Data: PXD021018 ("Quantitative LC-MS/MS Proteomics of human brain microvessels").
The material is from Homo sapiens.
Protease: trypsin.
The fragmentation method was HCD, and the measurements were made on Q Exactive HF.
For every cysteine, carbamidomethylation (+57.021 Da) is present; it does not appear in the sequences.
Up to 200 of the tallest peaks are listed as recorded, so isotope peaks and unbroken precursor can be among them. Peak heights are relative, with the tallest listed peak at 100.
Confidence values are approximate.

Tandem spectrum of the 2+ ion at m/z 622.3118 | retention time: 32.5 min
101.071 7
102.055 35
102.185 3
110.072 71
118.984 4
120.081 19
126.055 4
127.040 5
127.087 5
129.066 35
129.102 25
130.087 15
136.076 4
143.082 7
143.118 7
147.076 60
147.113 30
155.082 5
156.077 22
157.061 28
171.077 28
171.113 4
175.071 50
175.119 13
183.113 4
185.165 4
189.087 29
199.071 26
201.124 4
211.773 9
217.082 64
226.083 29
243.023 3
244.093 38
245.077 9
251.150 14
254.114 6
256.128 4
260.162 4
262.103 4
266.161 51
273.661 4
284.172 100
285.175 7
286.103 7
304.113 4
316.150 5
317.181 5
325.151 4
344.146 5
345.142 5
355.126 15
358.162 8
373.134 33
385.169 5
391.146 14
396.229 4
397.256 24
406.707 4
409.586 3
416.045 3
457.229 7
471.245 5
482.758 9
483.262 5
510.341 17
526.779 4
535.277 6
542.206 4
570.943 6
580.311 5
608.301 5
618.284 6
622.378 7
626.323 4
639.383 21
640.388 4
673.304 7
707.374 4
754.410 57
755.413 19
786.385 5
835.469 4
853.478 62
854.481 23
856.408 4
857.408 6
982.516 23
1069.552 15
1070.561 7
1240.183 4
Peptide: SSSEVDELIHK (99%)
Mods: none; Elemental formula: C52H86N14O21; Calculated mass: 1242.6092 Da; Precursor mass error: -0.1 ppm; Bonds covered: 9 of 10; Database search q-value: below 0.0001; Protein: Paralemmin-1 (PALM, O75781); Protein positions: 228-238; Neutral mass: 1242.609 Da
Peak labels: 147.113 -> y1; 284.172 -> y2; 397.256 -> y3; 510.341 -> y4; 639.383 -> y5; 754.410 -> y6; 853.478 -> y7; 982.516 -> y8; 1069.552 -> y9; 535.277 -> y9++; 175.071 -> b2; 262.103 -> b3; 391.146 -> b4; 129.102 -> y1-H2O; 130.087 -> y1-NH3; 266.161 -> y2-H2O; 835.469 -> y7-H2O; 482.758 -> y8-H2O++; 157.061 -> b2-H2O; 244.093 -> b3-H2O; 373.134 -> b4-H2O; 147.076 -> a2; 189.087 -> int SE-CO; 199.071 -> int SE-H2O; 217.082 -> int SE; 245.077 -> int DE; 251.150 -> int IH; 286.103 -> int SSE-H2O; 304.113 -> int SSE; 316.150 -> int SEV; 344.146 -> int EVD; 358.162 -> int DEL; 457.229 -> int VDEL; 471.245 -> int DELI; 102.055 -> Imm-E; 110.072 -> Imm-H; 285.175 -> y2 iso1; 483.262 -> y8-H2O++ iso1; 640.388 -> y5 iso1; 755.413 -> y6 iso1; 854.481 -> y7 iso1; 1070.561 -> y9 iso1